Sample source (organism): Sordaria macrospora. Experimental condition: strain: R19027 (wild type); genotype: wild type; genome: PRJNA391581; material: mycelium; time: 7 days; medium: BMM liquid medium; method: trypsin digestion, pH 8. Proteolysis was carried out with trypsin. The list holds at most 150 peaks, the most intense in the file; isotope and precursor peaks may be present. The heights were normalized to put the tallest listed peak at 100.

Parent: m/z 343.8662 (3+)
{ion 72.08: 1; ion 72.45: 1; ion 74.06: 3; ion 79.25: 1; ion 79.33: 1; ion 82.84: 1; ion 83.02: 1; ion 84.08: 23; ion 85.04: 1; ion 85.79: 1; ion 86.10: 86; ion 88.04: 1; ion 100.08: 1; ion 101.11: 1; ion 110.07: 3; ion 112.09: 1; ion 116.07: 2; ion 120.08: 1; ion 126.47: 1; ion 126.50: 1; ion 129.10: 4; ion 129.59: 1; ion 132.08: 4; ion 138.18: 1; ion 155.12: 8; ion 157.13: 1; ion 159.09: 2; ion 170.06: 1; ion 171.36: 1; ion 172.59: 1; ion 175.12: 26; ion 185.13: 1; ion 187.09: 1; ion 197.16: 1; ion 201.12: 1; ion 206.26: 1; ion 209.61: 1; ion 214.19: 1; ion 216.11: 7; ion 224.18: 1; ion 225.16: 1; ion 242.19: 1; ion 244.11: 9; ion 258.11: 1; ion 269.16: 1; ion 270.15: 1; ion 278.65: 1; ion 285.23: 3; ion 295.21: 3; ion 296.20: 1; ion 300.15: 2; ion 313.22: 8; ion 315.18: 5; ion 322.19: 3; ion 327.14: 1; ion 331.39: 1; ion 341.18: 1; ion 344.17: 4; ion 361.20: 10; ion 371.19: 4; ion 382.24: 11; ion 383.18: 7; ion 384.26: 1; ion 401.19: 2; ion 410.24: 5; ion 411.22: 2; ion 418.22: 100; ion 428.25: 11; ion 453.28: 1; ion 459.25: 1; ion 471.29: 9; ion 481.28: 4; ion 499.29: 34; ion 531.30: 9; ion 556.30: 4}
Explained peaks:
ion	m/z
y3	418.22
immonium L/I	86.10
b5	499.29
y1	175.12
immonium K-NH3	84.08
b4	428.25
y2	361.20
int(GW)	244.11
y4	531.30
a5	471.29
b3	313.22
int(GW-CO)	216.11
b4-H2O	410.24
b5-H2O	481.28
int(LADA)	371.19
a3	285.23
b3-H2O	295.21
y3-NH3	401.19
int(LAD)	300.15
immonium W	159.09
b4-NH3	411.22
b2	242.19
int(LA)	185.13
int(LA-CO)	157.13
y3++	209.61
a2	214.19
y2-NH3++	172.59
b3-NH3	296.20
int(ADA)	258.11
immonium R-NH3	112.09
b2-H2O	224.18
a1	101.11
b2-NH3	225.16
immonium D	88.04
Shortlist:
#1 KLADALGWR (firm)
Molecular formula: C47H76N14O12
Precursor mass error: +0.1 ppm
Matched intensity: 82%
Cleavages seen: 7 of 8
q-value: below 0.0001
Stretches of unproven order: K1-L2